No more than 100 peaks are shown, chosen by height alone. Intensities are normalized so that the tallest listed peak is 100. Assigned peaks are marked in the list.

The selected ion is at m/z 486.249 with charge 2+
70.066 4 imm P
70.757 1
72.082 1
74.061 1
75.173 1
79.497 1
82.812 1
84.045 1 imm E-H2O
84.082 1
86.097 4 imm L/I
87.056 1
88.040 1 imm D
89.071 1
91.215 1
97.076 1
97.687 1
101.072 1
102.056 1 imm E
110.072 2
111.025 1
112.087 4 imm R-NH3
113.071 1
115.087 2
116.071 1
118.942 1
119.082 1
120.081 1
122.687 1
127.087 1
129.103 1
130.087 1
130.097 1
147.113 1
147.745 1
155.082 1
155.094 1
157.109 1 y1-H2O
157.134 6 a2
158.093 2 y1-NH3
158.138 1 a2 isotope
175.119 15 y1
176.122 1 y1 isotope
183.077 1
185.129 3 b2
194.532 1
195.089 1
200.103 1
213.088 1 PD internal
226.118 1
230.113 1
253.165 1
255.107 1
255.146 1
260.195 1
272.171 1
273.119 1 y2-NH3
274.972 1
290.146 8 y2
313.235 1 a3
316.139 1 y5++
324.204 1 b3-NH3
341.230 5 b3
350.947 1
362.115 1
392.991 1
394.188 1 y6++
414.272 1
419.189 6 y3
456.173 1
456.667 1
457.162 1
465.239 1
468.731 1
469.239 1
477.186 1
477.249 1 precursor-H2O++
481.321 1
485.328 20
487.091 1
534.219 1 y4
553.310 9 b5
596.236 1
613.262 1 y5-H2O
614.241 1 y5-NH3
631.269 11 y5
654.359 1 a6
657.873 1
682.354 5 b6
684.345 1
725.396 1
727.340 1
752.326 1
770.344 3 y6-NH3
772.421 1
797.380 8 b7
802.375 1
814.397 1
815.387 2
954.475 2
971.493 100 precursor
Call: ALRPDEDR
Posterior probability: 99%
Mods: none
Formula: C39H66N14O15
Intensity explained: 78%
Cleavages seen: 6 of 7
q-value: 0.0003
Neutral mass: 970.483 Da
Order not shown by the fragments: A1-L2

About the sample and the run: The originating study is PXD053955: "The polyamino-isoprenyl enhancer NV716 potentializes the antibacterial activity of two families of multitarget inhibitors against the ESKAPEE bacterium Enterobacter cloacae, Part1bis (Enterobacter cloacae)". Origin (species): Enterobacter cloacae. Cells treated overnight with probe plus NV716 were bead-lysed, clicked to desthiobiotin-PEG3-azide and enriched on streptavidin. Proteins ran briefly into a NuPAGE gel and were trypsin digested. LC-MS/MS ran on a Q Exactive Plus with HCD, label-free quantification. enzyme=trypsin. Measurements were performed with Q Exactive Plus as the instrument. Fragment m/z values are singly charged equivalents where a charge could be assigned, and as recorded otherwise.